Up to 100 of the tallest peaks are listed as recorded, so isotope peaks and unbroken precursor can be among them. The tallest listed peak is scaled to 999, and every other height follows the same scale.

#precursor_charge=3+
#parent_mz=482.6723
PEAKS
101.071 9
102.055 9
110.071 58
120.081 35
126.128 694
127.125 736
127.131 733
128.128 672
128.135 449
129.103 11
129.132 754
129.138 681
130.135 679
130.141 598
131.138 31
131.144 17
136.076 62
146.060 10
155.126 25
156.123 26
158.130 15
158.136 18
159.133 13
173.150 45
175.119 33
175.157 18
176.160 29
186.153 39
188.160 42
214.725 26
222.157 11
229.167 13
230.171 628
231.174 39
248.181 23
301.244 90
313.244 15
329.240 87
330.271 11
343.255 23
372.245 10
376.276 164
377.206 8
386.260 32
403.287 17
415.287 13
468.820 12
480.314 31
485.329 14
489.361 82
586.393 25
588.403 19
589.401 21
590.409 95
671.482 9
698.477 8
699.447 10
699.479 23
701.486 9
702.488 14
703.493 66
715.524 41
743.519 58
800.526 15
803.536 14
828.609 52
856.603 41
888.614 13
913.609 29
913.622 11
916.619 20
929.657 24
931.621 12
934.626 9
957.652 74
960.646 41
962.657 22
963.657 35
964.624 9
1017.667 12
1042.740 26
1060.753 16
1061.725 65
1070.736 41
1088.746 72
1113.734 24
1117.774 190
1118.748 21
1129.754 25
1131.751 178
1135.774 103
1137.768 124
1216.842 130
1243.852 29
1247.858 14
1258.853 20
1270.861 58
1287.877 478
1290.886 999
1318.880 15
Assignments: reporter (126.128), reporter (127.125), reporter (127.131), reporter (128.128), reporter (128.135), reporter (129.132), reporter (129.138), reporter (130.135), reporter (130.141), reporter (131.138), reporter (131.144), cleaved tag (230.171), cleaved tag M+1 (231.174), a(1)+ (301.244), b(1)+ (329.240), y(1)+ (376.276), b(2)+ (386.260), y(2)+ (489.361), y(3)+ (590.409), y(4)+ (703.493), a(3)+ (715.524), b(3)+ (743.519), a(4)+ (828.609), b(4)+ (856.603), a(5)+ (929.657), b(5)+ (957.652), y(5)-H2O+ (1042.740), y(5)+ (1060.753), b(6)+ (1070.736), y(6)+ (1117.774)
Leading candidate: [+229.1629]-VGK[+229.1629]LTLK[+229.1629]
Confidence: near certain
Also possible: none
Calculated monoisotopic mass: 1444.9950 Da
Error: +0.1 ppm
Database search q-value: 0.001
Source protein: RuvB-like 2 (RUVBL2, Q9Y230)
Residues: 158-164
Precursor neutral mass: 1444.995 Da

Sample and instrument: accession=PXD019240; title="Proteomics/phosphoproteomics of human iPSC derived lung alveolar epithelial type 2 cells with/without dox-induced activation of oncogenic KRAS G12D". The sample comes from Homo sapiens. Sample conditions: strain: iPSC line with NKX2-1 GFP and SFTPC tdTomato reporters; material: iPSC-derived alveolar epithelial type 2 cells; genotype: doxycycline-inducible KRAS G12D in AAVS1; extract: whole proteome; tmt mix: doxycycline vs vehicle. Proteins were cut into peptides with trypsin. Run on Q Exactive HF-X. Peaks come from MaxQuant's processed lists, in which most multiply charged fragments are given as 1+.